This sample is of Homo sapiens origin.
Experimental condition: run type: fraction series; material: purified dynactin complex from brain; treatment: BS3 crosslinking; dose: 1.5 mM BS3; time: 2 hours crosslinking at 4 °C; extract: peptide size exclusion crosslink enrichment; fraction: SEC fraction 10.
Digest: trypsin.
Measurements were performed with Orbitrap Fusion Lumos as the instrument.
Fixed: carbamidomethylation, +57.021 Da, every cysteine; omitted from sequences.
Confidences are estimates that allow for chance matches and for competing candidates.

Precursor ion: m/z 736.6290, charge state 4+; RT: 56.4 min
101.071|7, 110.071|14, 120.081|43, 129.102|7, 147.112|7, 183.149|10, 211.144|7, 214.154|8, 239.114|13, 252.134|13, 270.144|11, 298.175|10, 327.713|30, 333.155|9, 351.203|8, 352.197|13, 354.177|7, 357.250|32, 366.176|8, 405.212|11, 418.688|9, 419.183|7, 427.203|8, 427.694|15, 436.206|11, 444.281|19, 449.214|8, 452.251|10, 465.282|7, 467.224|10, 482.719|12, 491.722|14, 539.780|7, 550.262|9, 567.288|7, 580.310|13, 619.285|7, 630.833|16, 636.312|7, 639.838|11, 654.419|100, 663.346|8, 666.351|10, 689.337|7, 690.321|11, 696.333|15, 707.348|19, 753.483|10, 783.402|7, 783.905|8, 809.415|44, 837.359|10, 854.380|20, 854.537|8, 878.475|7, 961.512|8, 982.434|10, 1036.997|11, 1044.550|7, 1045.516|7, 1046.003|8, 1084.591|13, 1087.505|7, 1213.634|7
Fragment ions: 654.419 -> y6; 809.415 -> b7; 120.081 -> imm(F); 357.250 -> y3; 327.713 -> y6^2; 444.281 -> y4; 630.833 -> b12-H2O^2; 696.333 -> b6; 110.071 -> imm(H); 252.134 -> int PAT-H2O; 580.310 -> b11-H2O^2; 1084.591 -> y10; 639.838 -> b12^2; 405.212 -> b7^2; 270.144 -> int PAT; 183.149 -> int IP-CO; 666.351 -> b13-H2O^2; 753.483 -> y7; 298.175 -> int TVP; 550.262 -> b5-NH3; 854.537 -> y8; 783.905 -> b15-H2O^2 iso1; 211.144 -> int IP; 783.402 -> b15-H2O^2; 129.102 -> y1-H2O; 147.112 -> y1; 567.288 -> b5; 539.780 -> b10^2; 1087.505 -> b20-NH3^2; 1213.634 -> y11
Best hit: HKSDVEIPATVTAFSFEDDTVPLSPLK
Match confidence: 99%
Next best: none close
Modifications: none; Formula: C133H207N31O44; Monoisotopic mass: 2942.4913 Da; Error: -1.5 ppm; Bonds covered: 13 of 26; Source protein: Gamma-adducin (ADD3, Q9UEY8); Residues: 400-426; Protein's organism: Homo sapiens; Precursor neutral mass: 2942.487 Da; Order taken from the database: H1-V5, P8-T10, V11-T12, A13-F16, P22-L23, P25-L26